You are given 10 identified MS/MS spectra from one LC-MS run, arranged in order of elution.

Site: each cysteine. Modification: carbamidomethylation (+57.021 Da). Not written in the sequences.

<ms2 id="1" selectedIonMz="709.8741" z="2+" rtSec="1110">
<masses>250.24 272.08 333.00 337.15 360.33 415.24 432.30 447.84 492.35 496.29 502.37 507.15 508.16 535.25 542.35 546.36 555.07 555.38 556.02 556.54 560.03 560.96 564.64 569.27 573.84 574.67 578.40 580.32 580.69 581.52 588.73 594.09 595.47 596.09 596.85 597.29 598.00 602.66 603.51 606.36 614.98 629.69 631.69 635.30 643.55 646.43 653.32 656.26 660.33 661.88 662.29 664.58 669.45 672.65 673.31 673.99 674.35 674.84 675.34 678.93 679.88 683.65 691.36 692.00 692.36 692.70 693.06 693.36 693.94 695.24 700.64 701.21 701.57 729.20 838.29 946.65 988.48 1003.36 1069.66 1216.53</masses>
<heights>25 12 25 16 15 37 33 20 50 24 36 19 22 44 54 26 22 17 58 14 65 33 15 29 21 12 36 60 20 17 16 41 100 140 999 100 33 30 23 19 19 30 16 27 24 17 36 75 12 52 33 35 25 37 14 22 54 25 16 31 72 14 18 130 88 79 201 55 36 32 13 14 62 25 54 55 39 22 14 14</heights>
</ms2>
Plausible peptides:
1. TLNSGNSANKVSAR | fairly high
Peaks accounted for: 432.30 y4, 946.65 y9, 415.24 y4-NH3, 542.35 y5-H2O, 569.27 b6-H2O

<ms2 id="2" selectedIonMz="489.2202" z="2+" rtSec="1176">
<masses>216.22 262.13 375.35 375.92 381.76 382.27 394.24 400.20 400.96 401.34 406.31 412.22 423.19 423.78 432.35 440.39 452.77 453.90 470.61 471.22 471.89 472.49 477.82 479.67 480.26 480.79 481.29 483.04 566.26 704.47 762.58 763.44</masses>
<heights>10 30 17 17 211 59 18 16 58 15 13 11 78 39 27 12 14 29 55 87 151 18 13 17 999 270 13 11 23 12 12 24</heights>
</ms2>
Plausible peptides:
1. GGTPVCCAR | fairly high
Peaks accounted for: 566.26 y4, 381.76 y6(2+) +PV, 432.35 y7(2+) +T, 423.19 y7-H2O(2+), 480.26 p-H2O(2+)

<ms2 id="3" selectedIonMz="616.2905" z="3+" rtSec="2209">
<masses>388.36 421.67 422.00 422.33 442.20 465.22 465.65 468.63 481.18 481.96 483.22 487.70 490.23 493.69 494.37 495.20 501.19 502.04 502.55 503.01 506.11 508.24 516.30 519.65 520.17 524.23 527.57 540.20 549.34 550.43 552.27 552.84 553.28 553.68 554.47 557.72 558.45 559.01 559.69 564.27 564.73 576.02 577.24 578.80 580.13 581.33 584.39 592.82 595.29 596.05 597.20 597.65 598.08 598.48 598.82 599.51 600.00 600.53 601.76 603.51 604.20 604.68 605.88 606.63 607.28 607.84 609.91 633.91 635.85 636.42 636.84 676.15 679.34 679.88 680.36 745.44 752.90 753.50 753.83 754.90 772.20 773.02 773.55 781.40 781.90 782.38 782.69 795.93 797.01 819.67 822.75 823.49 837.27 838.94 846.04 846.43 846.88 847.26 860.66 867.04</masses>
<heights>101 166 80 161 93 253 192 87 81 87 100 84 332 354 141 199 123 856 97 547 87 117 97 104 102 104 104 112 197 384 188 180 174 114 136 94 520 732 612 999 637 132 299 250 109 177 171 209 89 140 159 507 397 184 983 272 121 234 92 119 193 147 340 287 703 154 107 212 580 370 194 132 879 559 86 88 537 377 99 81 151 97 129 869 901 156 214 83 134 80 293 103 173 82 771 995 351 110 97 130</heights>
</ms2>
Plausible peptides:
1. GVEGFSGGGIGSPMHQSSR | high
Peaks accounted for: 745.44 y6, 493.69 y9(2+) +GSP, 550.43 y10(2+) +I, 578.80 y11(2+) +G, 607.28 y12(2+) +G, 635.85 y13(2+) +G, 679.34 y14(2+) +S, 752.90 y15(2+) +F, 781.40 y16(2+) +G, 846.04 y17(2+) +E, 490.23 b5, 577.24 b6 +S

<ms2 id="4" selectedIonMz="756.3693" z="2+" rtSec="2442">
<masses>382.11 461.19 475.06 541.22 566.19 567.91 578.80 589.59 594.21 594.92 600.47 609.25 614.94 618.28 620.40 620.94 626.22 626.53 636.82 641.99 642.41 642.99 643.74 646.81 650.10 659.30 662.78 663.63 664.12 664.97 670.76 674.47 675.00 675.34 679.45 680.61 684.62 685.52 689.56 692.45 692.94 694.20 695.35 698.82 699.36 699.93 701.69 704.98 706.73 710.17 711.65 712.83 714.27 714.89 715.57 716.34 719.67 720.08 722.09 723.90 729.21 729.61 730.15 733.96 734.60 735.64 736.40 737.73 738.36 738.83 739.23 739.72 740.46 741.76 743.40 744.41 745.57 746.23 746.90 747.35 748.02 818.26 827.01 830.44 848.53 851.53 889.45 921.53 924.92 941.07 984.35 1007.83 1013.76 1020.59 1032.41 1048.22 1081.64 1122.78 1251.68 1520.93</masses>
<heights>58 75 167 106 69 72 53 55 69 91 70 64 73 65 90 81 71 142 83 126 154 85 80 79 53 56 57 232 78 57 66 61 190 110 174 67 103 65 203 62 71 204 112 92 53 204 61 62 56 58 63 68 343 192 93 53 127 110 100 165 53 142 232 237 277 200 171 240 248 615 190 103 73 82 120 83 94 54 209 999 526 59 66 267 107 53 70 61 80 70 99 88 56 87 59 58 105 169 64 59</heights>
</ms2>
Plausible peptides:
1. YPGIHNPLDDTNR | high
Peaks accounted for: 620.40 y5, 830.44 y7 +PL, 1081.64 y9 +HN, 541.22 y9(2+), 1251.68 y11 +GI, 626.53 y11(2+), 675.00 y12(2+) +P, 747.35 p-H2O(2+)

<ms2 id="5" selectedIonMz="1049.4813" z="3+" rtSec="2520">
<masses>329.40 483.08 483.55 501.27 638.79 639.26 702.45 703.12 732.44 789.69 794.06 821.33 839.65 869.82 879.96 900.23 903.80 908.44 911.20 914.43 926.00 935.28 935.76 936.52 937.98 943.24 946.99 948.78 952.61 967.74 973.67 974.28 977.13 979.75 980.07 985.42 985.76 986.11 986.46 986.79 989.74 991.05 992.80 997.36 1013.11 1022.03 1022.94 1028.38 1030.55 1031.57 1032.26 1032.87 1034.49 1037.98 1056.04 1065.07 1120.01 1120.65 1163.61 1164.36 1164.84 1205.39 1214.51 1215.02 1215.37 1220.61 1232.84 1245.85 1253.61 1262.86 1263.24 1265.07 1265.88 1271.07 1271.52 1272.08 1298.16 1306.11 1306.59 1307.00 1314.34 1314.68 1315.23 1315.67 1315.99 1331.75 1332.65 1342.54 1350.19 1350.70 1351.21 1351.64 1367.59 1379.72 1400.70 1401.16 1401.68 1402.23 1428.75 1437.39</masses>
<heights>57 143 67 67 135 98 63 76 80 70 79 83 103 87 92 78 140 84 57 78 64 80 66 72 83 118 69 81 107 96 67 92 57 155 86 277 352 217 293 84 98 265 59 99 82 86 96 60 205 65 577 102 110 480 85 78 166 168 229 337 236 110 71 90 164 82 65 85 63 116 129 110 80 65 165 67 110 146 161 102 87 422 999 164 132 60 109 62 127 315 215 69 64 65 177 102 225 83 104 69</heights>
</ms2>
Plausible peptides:
1. SSTATASNTSQMSSEVDSVRGEESSLQNTR | high
Peaks accounted for: 1120.65 y10, 638.79 y11(2+) +R, 903.80 y16(2+), 946.99 y17(2+) +S, 1056.04 y19(2+) +MS, 1120.01 y20(2+) +Q, 1163.61 y21(2+) +S, 1271.52 y23(2+) +NT, 1314.68 y24(2+) +S, 1350.19 y25(2+) +A, 1400.70 y26(2+) +T, 821.33 b9, 908.44 b10 +S, 1215.37 b24(2+), 702.45 b8-H2O

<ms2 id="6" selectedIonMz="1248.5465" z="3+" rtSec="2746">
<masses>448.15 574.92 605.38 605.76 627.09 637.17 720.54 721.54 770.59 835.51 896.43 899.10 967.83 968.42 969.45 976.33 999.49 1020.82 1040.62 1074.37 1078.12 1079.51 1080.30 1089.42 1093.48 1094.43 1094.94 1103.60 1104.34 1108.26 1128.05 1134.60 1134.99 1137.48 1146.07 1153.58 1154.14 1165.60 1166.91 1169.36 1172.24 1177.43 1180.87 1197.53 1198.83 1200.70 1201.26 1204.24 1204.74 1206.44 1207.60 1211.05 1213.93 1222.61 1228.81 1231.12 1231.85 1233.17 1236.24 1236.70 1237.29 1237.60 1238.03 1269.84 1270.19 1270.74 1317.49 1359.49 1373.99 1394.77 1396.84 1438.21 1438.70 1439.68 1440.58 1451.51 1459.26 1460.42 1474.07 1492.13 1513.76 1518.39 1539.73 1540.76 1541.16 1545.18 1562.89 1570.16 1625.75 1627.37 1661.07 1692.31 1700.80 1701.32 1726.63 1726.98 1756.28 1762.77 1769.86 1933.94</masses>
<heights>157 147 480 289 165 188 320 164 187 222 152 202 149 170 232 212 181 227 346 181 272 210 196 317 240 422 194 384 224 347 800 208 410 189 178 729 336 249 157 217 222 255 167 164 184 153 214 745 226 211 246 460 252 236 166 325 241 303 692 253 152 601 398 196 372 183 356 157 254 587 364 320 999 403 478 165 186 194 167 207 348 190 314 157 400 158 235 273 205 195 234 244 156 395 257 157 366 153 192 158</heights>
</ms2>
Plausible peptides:
1. NTEFYGDEHLGSTTNGNMVHTPATGNYDDSLETR | fairly high
Peaks accounted for: 605.38 y5, 720.54 y6 +D, 835.51 y7 +D, 1169.36 y10 +GNY, 1438.70 y13 +PAT, 1539.73 y14 +T, 770.59 y14(2+), 1197.53 y22(2+), 1269.84 y24(2+) +GS, 1394.77 y26(2+) +HL, 1459.26 y27(2+) +E, 1545.18 y29(2+) +GD, 1093.48 b9, 1206.44 b10 +L, 1451.51 b13 +GST, 1153.58 b21(2+), 1237.60 b23(2+) +PA, 1373.99 b26(2+) +TGN, 1570.16 b29(2+) +YDD, 1228.81 b23-H2O(2+), 721.54 y6 isotope, 1439.68 y13 isotope, 1540.76 y14 isotope

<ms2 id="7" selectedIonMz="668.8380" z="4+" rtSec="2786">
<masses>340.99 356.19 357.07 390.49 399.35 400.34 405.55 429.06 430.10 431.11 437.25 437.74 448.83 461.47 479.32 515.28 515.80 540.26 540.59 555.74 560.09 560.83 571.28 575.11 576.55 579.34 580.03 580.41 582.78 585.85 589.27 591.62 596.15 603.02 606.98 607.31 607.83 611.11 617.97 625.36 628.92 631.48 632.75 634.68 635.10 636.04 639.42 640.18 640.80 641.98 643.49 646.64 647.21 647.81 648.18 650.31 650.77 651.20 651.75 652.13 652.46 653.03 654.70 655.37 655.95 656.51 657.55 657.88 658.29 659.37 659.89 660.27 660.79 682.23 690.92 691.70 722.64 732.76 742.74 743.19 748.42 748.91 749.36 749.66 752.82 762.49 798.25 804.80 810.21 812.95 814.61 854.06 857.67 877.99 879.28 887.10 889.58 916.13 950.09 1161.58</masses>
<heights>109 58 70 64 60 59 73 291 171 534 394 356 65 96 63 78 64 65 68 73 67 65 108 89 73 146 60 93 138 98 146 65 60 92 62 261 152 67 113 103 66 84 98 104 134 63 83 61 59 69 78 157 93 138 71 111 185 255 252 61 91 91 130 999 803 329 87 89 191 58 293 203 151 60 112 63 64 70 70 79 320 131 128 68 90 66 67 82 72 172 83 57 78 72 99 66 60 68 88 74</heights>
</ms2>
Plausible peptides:
1. KPSEESVSGFEDAPPPVKPSFIDGR | high
Peaks accounted for: 607.31 y5, 655.37 y12(2+), 437.25 y12(3+), 690.92 y13(2+) +A, 748.42 y14(2+) +D, 812.95 y15(2+) +E, 571.28 b5, 658.29 b6 +S, 814.61 b23(3+), 589.27 b11(2+) or y5-H2O, 646.64 b12(2+) or y12-H2O(2+), 659.37 b6 isotope

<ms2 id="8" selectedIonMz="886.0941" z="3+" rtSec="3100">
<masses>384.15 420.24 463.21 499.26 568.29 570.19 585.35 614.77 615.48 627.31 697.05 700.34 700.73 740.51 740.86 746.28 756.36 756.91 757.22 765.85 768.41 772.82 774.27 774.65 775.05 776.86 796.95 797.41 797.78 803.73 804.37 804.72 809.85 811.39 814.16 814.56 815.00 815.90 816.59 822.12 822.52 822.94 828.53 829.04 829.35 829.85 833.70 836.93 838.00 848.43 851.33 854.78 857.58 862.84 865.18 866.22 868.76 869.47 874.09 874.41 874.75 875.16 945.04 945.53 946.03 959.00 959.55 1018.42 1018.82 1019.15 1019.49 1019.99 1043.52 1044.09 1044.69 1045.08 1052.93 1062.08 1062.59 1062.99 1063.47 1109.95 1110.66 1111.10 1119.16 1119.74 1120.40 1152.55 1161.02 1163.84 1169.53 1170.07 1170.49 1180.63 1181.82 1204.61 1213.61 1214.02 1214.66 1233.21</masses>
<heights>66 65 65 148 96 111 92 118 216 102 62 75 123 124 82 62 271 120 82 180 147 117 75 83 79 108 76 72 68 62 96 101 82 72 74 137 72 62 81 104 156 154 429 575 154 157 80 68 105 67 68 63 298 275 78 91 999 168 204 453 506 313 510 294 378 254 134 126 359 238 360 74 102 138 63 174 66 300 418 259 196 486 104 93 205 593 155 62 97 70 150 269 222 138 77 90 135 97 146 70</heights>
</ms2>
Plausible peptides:
1. SSGSTNSFDFDLGLGSSQGRPLNGQK | fairly high
Peaks accounted for: 869.47 y8, 756.36 y15(2+), 814.16 y16(2+) +D, 945.04 y18(2+) +DF, 1018.82 y19(2+) +F, 1062.08 y20(2+) +S, 1119.16 y21(2+) +N, 1169.53 y22(2+) +T, 420.24 b5, 768.41 b8 +NSF

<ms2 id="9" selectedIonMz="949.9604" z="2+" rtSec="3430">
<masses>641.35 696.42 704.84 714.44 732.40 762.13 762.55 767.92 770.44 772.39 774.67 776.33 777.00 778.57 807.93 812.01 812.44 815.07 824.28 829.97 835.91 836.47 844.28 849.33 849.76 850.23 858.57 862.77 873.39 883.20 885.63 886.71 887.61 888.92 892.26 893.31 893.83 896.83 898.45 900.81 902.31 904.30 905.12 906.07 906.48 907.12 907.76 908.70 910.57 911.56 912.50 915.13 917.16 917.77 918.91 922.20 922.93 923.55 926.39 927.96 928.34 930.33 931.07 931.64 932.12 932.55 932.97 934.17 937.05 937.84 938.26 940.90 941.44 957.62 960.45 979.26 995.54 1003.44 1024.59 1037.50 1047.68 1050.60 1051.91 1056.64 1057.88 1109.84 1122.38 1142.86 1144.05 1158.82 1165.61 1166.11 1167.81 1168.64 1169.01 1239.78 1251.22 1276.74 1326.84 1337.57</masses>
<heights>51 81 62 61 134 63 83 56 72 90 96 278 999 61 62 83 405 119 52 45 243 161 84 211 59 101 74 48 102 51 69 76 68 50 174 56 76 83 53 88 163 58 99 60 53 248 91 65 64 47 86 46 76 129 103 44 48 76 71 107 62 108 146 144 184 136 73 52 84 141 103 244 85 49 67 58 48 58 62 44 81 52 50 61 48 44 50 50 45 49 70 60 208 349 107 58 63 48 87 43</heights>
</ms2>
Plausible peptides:
1. EVFDQDTISSLEKEMK | fairly high
Peaks accounted for: 1165.61 y10, 762.55 y13(2+) +DQD, 835.91 y14(2+) +F, 1122.38 b10, 930.33 b8-H2O, 940.90 p-H2O(2+)

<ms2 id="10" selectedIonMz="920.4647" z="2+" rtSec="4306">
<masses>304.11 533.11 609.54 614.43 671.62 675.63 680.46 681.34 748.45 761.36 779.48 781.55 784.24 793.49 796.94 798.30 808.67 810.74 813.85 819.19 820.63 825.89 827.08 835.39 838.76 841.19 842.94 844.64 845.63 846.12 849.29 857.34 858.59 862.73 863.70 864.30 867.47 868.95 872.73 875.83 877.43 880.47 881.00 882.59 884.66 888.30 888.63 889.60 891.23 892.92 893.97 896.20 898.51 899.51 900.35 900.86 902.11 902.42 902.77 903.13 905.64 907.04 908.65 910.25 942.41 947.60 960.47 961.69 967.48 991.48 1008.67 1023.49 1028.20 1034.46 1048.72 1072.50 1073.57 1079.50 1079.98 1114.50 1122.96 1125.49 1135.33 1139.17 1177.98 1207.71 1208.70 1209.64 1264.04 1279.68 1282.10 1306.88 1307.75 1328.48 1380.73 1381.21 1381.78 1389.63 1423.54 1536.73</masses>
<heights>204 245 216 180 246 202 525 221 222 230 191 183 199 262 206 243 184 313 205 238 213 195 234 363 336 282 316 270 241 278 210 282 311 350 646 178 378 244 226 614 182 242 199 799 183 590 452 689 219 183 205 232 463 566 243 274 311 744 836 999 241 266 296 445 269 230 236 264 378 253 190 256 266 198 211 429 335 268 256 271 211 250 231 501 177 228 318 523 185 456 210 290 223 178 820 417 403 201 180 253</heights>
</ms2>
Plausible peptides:
1. M(+15.99)GVGVTAEAQSIFDALSK | high
Peaks accounted for: 680.46 y6, 793.49 y7 +I, 880.47 y8 +S, 1008.67 y9 +Q, 1079.50 y10 +A, 1208.70 y11 +E, 1279.68 y12 +A, 1380.73 y13 +T, 1536.73 y15 +GV, 304.11 b3 +M(+15.99)GV, 761.36 b8, 960.47 b10 +AQ, 614.43 b7-H2O, 942.41 b10-H2O, 681.34 y6 isotope

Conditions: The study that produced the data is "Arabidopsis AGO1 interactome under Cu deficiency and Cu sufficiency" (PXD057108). The origin of the sample is Arabidopsis thaliana. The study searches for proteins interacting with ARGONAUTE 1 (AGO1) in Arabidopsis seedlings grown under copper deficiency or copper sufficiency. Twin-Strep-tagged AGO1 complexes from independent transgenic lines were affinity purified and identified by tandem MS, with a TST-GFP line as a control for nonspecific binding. Seedlings grown 12 days on Cu-sufficient or Cu-deficient plates; TST-AGO1 complexes purified on Strep-Tactin XT; short SDS-PAGE, in-gel trypsin digestion, C18 desalting; nanoLC C18 60 min gradient, Orbitrap Fusion positive DDA Top50 with CID ion-trap MS/MS. The sample: strain: Col-0; material: seedlings; time: 12 days growth; extract: Strep-Tactin affinity purification of TST-AGO1 complexes. The digestion used trypsin. Peptides were fragmented with CID and the spectra were recorded on Orbitrap Fusion. Fragment tolerance: 0.5 m/z.